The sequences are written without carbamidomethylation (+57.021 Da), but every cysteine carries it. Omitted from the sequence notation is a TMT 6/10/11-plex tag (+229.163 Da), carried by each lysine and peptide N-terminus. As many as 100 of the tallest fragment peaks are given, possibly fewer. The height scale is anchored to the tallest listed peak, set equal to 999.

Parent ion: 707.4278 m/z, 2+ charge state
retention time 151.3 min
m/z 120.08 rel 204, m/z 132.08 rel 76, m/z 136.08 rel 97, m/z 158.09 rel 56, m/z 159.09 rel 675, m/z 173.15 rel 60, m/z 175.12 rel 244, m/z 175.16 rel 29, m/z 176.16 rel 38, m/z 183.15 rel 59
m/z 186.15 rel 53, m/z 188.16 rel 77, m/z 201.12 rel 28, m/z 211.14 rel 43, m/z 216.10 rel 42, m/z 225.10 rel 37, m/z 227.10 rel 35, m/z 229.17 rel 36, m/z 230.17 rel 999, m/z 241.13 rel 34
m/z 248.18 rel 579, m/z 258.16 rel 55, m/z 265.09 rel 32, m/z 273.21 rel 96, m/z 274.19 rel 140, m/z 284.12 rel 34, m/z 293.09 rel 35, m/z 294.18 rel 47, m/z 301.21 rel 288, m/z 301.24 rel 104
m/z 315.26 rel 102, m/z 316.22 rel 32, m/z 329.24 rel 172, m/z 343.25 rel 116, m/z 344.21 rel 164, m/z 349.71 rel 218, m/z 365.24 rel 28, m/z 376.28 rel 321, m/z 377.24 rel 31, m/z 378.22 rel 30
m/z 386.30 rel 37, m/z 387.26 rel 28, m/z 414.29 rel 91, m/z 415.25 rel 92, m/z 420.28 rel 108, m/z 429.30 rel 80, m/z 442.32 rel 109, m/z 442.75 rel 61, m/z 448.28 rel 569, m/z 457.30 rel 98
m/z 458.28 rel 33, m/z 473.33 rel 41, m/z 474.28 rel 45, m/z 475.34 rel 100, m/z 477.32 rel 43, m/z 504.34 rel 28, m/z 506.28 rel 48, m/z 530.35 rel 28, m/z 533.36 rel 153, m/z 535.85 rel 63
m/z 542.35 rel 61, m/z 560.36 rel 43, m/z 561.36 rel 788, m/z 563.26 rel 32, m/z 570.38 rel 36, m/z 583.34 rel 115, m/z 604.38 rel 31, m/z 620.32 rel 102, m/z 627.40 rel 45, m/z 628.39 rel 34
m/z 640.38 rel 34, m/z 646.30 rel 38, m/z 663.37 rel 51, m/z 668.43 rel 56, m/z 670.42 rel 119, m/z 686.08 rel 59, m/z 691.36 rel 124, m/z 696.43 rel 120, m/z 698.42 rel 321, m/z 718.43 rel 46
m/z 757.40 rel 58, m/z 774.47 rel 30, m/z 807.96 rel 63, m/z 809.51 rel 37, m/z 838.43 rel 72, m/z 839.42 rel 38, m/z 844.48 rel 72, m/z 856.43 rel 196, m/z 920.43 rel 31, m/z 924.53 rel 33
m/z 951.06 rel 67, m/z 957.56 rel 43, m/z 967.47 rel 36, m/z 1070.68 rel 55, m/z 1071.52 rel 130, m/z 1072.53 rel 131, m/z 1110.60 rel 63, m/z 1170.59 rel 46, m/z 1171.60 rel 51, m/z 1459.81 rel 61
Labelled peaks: 376.28 -> y1, 477.32 -> y2, 640.38 -> y3, 844.48 -> y5, 957.56 -> y6, 344.21 -> b1, 457.30 -> b2, 570.38 -> b3, 627.40 -> b4, 774.47 -> b5, 316.22 -> a1, 429.30 -> a2, 698.42 -> parent-H2O++, 120.08 -> immonium F, 136.08 -> immonium Y, 230.17 -> cleaved tag
Possible identities:
1) NIIGFYTK (confidence 0.90)
Modified residues: only the fixed ones
Chemical formula: C62[13C]8H110N12[15N]2O16
Theoretical neutral mass: 1412.8433 Da
Error: -1.6 ppm
Share of listed intensity explained: 24%
Bond coverage: 7 of 7
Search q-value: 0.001
From protein: Intraflagellar transport protein 140 homolog (IFT140, Q96RY7)
Position in protein: 1268-1275
Precursor neutral mass: 1412.841 Da
Residues the ladder does not order: none

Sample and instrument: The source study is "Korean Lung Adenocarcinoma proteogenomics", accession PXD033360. Sampled organism(s): Homo sapiens. The sample: material: lung tissue; clinical group: never-smoker lung adenocarcinoma without EGFR or ALK alteration; extract: tryptic peptides, high-pH reversed-phase fraction, global proteome; fraction: 4. Proteins were proteolysed with trypsin. The fragmentation method was HCD, and the measurements were made on Q Exactive.